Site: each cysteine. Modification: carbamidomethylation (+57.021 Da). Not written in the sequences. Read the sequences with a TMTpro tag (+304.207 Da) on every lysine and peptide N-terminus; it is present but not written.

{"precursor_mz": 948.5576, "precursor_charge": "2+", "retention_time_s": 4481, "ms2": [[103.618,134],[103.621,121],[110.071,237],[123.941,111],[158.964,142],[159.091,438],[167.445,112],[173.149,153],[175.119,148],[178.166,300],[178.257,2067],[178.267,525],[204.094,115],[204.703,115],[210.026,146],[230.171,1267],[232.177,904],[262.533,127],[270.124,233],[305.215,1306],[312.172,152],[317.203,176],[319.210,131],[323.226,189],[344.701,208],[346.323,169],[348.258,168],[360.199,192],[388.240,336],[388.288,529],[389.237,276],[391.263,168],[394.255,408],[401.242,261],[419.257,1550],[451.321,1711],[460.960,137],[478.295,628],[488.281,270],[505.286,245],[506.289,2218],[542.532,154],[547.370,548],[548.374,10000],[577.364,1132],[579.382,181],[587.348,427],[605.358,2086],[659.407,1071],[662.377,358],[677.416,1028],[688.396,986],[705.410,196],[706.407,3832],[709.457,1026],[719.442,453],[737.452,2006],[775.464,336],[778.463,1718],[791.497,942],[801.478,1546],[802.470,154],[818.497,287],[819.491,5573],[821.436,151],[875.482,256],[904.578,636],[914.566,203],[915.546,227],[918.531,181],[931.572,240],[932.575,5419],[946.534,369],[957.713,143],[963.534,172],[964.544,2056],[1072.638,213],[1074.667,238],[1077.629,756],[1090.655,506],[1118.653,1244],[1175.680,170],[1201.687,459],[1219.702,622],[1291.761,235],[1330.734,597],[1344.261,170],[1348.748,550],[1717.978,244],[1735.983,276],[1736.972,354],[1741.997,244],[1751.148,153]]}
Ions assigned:
ion	m/z
y2	548.374
b5	819.491
b6	932.575
b4	706.407
b2	506.289
b3	605.358
y5	964.544
y4	778.463
y1	451.321
b1	419.257
b5-H2O	801.478
intact tag	305.215
b7	1118.653
a3	577.364
y3-H2O	659.407
y3	677.416
b4-H2O	688.396
a5	791.497
y6	1077.629
a6	904.578
a2	478.295
b8	1219.702
b9-H2O	1330.734
b9	1348.748
a7	1090.655
b8-H2O	1201.687
imm W	159.091
b3-H2O	587.348
y5-H2O	946.534
b2-H2O	488.281
internal SVTL	401.242
y8	1291.761
b6-NH3	915.546
b6-H2O	914.566
a1	391.263
b5-NH3	802.470
Assignment: NSVTLIWTEPK
Match probability: 99%
Competing matches: none
Monoisotopic mass: 1895.1013 Da; Precursor mass error: -0.4 ppm; Matched intensity: 74%; Taxon: Mus musculus

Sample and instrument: The sample derives from Mus musculus. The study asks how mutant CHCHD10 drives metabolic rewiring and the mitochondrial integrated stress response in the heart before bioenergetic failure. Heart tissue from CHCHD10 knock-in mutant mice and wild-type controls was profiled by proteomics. Sample conditions: material: heart. The enzyme used for digestion was trypsin. The mass spectrometer used was Orbitrap Fusion Lumos, with HCD as the fragmentation method.